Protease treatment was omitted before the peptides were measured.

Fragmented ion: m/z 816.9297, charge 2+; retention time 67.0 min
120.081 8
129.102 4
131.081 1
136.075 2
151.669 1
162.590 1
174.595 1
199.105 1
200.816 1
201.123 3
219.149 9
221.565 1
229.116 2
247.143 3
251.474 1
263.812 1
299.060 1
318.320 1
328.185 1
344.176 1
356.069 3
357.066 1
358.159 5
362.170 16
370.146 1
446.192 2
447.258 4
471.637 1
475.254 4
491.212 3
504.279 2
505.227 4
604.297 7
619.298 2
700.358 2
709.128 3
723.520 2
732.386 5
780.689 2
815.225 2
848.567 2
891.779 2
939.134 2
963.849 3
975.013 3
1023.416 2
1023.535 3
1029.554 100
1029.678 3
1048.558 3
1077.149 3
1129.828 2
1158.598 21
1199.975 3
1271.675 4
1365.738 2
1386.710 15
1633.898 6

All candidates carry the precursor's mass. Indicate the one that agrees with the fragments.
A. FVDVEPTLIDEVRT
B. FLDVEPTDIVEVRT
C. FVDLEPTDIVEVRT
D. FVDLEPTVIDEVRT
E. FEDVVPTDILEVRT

Answer: D
Tally of matched b and y ions: 7 for A, 5 for B, 9 for C, 11 for D and 2 for E.

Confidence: 99%
Peak assignments:
ion	m/z
y(4)	504.279
y(5)	619.298
y(6)	732.386
y(9)	1029.554
y(10)	1158.598
y(11)	1271.675
y(12)	1386.710
b(2)	247.143
b(3)	362.170
b(4)	475.254
b(5)	604.297
a(2)	219.149
a(4)	447.258
int PT	199.105
int TV	201.123
int DL	229.116
int VDL	328.185
int DLE	358.159
immonium F	120.081